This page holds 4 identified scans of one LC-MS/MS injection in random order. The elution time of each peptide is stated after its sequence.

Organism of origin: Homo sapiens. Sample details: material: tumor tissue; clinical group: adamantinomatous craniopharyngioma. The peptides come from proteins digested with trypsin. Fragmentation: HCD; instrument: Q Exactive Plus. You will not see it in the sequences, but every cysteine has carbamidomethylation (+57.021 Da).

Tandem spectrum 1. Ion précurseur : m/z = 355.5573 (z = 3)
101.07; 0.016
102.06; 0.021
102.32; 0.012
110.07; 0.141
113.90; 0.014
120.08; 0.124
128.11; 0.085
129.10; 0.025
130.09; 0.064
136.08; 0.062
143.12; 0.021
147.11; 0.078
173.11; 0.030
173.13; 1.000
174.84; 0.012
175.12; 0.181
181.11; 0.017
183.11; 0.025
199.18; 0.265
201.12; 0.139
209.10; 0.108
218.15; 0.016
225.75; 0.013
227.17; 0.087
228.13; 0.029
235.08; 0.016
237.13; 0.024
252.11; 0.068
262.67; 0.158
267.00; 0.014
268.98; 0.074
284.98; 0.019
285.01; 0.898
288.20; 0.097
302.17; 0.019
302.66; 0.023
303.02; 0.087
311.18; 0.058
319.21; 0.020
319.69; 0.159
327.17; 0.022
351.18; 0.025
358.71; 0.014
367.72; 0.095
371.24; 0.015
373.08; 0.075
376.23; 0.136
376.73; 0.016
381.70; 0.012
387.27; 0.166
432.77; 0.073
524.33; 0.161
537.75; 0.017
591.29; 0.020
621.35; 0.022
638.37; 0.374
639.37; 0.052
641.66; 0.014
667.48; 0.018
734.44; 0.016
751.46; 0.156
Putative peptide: SIILNHVIR
Confidence in the match: confident, 99%
Not ruled out: -
Peak labels: 110.07 (Imm-H), 173.13 (a2), 175.12 (y1), 183.11 (b2-H2O), 199.18 (internal-II-CO), 201.12 (b2), 227.17 (internal-II), 228.13 (internal-LN), 237.13 (internal-HV), 252.11 (internal-NH), 262.67 (y4 2+), 288.20 (y2), 311.18 (y5-NH3 2+), 319.69 (y5 2+), 351.18 (internal-NHV), 367.72 (y6-NH3 2+), 376.23 (y6 2+), 387.27 (y3), 432.77 (y7 2+), 524.33 (y4), 621.35 (y5-NH3), 638.37 (y5), 734.44 (y6-NH3), 751.46 (y6)
Eluted at 46.3 min

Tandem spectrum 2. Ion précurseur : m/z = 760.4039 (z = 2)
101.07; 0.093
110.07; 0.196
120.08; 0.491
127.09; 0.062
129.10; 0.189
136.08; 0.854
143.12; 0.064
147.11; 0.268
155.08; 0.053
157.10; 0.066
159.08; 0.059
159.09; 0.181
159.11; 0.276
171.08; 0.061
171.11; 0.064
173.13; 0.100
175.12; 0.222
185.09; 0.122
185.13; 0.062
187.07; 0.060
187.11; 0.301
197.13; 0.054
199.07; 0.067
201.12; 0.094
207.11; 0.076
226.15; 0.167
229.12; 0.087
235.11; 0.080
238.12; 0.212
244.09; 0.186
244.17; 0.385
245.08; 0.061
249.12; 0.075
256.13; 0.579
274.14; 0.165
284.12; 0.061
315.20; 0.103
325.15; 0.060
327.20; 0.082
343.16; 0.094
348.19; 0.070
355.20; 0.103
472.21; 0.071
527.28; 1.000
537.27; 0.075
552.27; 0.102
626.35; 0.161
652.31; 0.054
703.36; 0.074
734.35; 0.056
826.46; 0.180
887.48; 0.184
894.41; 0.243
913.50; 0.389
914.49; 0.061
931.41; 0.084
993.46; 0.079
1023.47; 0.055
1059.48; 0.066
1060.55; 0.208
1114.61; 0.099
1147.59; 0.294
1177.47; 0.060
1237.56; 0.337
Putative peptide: VSSVSFSSIVPDAPK
Confidence in the match: confident, 99%
Not ruled out: -
Peak labels: 120.08 (Imm-F), 129.10 (y1-H2O), 147.11 (y1), 159.08 (internal-DA-CO), 159.11 (a2), 173.13 (internal-SI-CO), 187.07 (internal-DA), 187.11 (b2), 197.13 (internal-VP), 201.12 (internal-SI), 207.11 (internal-SF-CO), 226.15 (y2-H2O), 235.11 (internal-SF), 244.17 (y2), 256.13 (b3-H2O), 274.14 (b3), 284.12 (internal-PDA), 315.20 (y3), 355.20 (b4-H2O), 527.28 (y5), 626.35 (y6), 826.46 (y8), 913.50 (y9), 1060.55 (y10), 1147.59 (y11)
Eluted at 115.4 min

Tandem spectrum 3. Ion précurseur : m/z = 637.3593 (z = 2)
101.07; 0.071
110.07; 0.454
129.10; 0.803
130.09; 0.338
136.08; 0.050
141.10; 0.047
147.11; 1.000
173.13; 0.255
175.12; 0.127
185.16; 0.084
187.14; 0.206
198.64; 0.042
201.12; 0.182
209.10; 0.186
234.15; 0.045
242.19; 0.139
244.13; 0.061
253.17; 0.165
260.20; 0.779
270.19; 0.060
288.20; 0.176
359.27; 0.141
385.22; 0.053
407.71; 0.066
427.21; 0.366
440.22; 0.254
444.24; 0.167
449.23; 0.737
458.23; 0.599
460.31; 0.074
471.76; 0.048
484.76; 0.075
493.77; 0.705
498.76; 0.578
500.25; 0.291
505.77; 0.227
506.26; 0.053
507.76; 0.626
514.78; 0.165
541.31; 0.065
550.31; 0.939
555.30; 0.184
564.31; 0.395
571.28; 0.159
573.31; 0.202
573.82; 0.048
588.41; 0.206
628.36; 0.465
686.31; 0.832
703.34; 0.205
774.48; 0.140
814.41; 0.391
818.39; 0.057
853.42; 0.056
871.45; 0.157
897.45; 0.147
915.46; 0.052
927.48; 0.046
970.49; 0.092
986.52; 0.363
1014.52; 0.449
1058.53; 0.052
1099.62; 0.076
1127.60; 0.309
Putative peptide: IRDDADKTVIK
Confidence in the match: confident, 99%
Not ruled out: -
Peak labels: 129.10 (y1-H2O), 130.09 (y1-NH3), 147.11 (y1), 173.13 (internal-TV-CO), 201.12 (internal-TV), 242.19 (y2-H2O), 244.13 (internal-DK), 253.17 (b2-NH3), 260.20 (y2), 270.19 (b2), 359.27 (y3), 385.22 (b3), 407.71 (b7 2+), 449.23 (b8-H2O 2+), 458.23 (b8 2+), 460.31 (y4), 493.77 (y9-H2O 2+), 498.76 (b9-H2O 2+), 500.25 (b4), 507.76 (b9 2+), 555.30 (b10-H2O 2+), 564.31 (b10 2+), 571.28 (b5), 588.41 (y5), 628.36 (precursor-H2O 2+), 686.31 (b6), 774.48 (y7), 814.41 (b7), 897.45 (b8-H2O), 915.46 (b8), 986.52 (y9-H2O), 1014.52 (b9), 1127.60 (b10)
Eluted at 20.5 min

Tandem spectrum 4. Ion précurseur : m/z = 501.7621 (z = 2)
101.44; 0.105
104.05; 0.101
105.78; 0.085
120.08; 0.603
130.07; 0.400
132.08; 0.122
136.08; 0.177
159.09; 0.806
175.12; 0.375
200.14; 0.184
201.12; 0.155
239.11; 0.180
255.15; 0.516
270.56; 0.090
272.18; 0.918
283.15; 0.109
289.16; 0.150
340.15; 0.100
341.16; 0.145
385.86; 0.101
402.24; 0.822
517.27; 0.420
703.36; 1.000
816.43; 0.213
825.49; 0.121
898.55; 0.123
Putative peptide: WLWDIGGR
Confidence in the match: confident, 99%
Not ruled out: -
Peak labels: 159.09 (Imm-W), 175.12 (y1), 272.18 (a2), 289.16 (y3), 402.24 (y4), 517.27 (y5), 703.36 (y6), 816.43 (y7)
Eluted at 141.3 min